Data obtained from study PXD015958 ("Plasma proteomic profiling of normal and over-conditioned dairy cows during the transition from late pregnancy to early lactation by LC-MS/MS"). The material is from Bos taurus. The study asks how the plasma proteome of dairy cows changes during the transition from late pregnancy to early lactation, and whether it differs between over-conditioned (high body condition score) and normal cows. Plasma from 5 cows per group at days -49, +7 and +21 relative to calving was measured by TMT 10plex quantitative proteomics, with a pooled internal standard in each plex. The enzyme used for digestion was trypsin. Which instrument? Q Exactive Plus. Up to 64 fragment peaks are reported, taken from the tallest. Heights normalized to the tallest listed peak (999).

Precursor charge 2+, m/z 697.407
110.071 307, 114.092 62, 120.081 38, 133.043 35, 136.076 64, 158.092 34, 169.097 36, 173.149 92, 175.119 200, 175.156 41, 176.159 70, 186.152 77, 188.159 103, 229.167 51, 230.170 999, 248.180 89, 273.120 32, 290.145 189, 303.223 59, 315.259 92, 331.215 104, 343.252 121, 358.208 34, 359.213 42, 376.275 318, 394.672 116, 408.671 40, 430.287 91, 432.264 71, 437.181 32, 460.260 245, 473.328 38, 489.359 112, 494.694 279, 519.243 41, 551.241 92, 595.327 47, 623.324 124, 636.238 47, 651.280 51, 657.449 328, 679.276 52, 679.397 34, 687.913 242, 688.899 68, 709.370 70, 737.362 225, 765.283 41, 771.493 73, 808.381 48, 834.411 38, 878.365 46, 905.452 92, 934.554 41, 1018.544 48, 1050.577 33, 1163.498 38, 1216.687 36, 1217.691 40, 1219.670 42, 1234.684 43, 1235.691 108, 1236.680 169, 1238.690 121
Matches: none found
Observed mass: 1392.799 Da